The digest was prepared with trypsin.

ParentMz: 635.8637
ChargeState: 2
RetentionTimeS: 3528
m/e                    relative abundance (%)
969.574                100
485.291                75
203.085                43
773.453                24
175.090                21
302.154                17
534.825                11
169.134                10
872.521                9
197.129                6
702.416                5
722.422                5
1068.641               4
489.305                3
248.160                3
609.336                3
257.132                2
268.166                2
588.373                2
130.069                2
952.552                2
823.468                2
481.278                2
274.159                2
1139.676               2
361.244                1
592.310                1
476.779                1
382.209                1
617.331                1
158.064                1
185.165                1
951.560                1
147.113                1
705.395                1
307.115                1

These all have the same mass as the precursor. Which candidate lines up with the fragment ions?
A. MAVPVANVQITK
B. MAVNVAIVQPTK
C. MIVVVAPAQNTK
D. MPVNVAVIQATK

Choose A, MAVPVANVQITK. For the b and y ions, the match counts are 15 for A, 9 for B, 3 for C and 3 for D.

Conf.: 0.99
Labelled peaks: y1 (147.113), internal-VP-28 (169.134), a2 (175.090), internal-VP (197.129), b2 (203.085), y2 (248.160), internal-AVP (268.166), a3 (274.159), b3 (302.154), y3 (361.244), internal-PVAN (382.209), y9-17^2+ (476.779), internal-PVANV (481.278), y9^2+ (485.291), y4 (489.305), y10^2+ (534.825), y5 (588.373), internal-PVANVQ (609.336), y6 (702.416), y7 (773.453), y8 (872.521), y9-18 (951.560), y9-17 (952.552), y9 (969.574), y10 (1068.641), y11 (1139.676)